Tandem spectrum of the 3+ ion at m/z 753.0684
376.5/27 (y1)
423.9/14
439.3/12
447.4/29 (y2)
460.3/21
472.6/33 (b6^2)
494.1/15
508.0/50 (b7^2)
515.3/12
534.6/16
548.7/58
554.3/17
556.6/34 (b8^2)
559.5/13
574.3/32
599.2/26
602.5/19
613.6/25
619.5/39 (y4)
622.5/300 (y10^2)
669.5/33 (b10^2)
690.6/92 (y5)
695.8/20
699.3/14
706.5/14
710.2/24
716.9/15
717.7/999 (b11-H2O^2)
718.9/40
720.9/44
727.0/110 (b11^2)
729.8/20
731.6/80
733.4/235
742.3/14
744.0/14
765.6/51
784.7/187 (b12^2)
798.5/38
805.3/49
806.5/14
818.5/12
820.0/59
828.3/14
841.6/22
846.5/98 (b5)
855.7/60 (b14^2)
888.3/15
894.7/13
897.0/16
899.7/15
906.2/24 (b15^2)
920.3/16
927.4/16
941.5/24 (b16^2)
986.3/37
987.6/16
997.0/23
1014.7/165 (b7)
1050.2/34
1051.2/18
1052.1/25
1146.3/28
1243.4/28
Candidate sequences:
1. (tmt)-RSEPFPAPPEDDAATAK(tmt) 99%
Modifications: a TMT 6/10/11-plex tag on the N-terminus and a TMT 6/10/11-plex tag on K17 | Formula: C94[13C]8H159N23[15N]2O32 | Calculated monoisotopic mass: 2256.1792 Da | Matched intensity: 63% | Cleavages seen: 11 of 16 | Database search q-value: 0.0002 | Organism: Homo sapiens | Precursor neutral mass: 2256.183 Da

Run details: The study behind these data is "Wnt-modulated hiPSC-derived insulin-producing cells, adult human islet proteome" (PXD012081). The sample comes from Homo sapiens. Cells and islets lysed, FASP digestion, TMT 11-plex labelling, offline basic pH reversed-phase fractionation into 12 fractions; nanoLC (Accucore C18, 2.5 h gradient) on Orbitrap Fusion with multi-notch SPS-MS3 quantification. Experimental condition: run type: fraction series; material: hiPSC-derived pancreatic endocrine cells and adult pancreatic islets (mixed in TMT pool); extract: basic pH reversed-phase peptide fraction. Cleaved with trypsin. Instrument and fragmentation method: Orbitrap Fusion, CID. The fragment scans are low resolution (about ±0.5 m/z).